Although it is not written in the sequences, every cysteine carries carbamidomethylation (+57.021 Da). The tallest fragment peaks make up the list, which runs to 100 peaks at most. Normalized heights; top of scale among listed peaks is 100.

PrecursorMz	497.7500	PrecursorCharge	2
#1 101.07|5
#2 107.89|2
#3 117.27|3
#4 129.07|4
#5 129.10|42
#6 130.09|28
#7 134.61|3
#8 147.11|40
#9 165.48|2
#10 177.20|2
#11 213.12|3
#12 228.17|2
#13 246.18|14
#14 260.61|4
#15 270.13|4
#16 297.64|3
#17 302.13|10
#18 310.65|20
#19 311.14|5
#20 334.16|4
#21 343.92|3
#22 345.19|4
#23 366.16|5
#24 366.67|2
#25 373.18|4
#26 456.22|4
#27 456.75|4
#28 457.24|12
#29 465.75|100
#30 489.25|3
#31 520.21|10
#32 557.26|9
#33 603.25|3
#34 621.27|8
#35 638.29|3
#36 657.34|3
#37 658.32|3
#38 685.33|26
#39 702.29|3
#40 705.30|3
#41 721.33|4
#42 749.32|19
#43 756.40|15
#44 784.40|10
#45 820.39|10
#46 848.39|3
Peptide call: RSEM(+15.99)TQVK (very likely)
Modified residues: oxidation on M4
Explained intensity: 78%
Protein: Sulfite oxidase, mitochondrial (SUOX, P51687)
Position in protein: 269-276
Residues whose order the peaks leave open: R1-E3
Peaks accounted for:
ion	m/z
y1	147.11
y2	246.18
b3	373.18
b4	520.21
b4++	260.61
b5	621.27
b5++	311.14
b6	749.32
b7	848.39
y1-H2O	129.10
y1-NH3	130.09
y2-H2O	228.17
y7-H2O	820.39
b4-CH4SO	456.22
b5-CH4SO	557.26
b5-H2O	603.25
b5-H2O++	302.13
b6-CH4SO	685.33
b6-H2O++	366.16
b7-CH4SO	784.40
a3	345.19
a6	721.33
parent-CH4SO++	465.75
immonium Q	101.07

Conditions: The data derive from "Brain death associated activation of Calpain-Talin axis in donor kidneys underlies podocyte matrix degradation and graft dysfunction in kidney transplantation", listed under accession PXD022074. The specimen is from Homo sapiens. Conditions of this sample: run type: fraction series; material: kidney cortex biopsy, pooled; fraction: gel slice 12. For digestion, trypsin was used. For these measurements the instrument was Q Exactive HF.